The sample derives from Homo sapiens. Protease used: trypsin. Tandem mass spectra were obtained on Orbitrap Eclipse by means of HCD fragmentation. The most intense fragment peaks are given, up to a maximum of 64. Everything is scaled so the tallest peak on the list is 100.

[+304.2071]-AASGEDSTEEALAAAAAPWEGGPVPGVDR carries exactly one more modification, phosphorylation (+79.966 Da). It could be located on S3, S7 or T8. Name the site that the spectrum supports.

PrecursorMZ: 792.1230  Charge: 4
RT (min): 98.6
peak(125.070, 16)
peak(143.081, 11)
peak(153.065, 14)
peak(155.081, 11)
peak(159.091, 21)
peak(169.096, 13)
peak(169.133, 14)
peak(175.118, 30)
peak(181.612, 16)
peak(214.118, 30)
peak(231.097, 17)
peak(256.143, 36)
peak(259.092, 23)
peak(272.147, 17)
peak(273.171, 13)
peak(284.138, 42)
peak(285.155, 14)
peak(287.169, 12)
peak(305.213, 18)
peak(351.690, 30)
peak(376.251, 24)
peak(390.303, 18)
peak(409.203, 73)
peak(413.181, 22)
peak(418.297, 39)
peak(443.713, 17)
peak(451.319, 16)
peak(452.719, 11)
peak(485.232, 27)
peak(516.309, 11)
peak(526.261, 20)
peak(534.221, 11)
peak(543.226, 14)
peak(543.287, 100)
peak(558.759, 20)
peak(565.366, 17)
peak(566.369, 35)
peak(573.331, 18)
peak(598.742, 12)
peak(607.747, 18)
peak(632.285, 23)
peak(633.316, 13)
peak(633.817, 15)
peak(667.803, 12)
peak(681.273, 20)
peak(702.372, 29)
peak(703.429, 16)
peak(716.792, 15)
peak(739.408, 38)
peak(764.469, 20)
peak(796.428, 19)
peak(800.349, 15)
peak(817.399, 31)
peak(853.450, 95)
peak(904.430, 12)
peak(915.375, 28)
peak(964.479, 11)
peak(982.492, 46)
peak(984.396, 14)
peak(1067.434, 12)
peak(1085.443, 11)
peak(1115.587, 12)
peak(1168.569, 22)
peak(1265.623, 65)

The ions b5 at 800.349 and b6 at 915.375 fit S3 and not S7. The ions b5 at 800.349 and b6 at 915.375 fit S3 and not T8. S3 is the site: [+304.2071]-AAS[+79.9663]GEDSTEEALAAAAAPWEGGPVPGVDR.

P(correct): 0.99
Matched peaks: y5 at 543.287, y9 at 853.450, y12 at 1265.623, y10 at 982.492, PW internal at 284.138, y7 at 739.408, PW-28 internal at 256.143, b6-98 at 817.399, y1 at 175.118, AAA internal at 214.118, b5-98 at 702.372, b6 at 915.375, b1 at 376.251, EE internal at 259.092, PWE internal at 413.181, y11 at 1168.569, immonium W at 159.091, y5-17 at 526.261, y8 at 796.428, b4-98 at 573.331, cleaved tag at 305.213, y5(2+) at 272.147, TE internal at 231.097, y12(2+) iso1 at 633.817, b5 at 800.349, AAAA internal at 285.155, b7-18 at 984.396, y12(2+) at 633.316, AP internal at 169.096, b7-98 at 904.430, b8-18 at 1085.443, b3-98 at 516.309, GP internal at 155.081, y10-18 at 964.479, AA internal at 143.081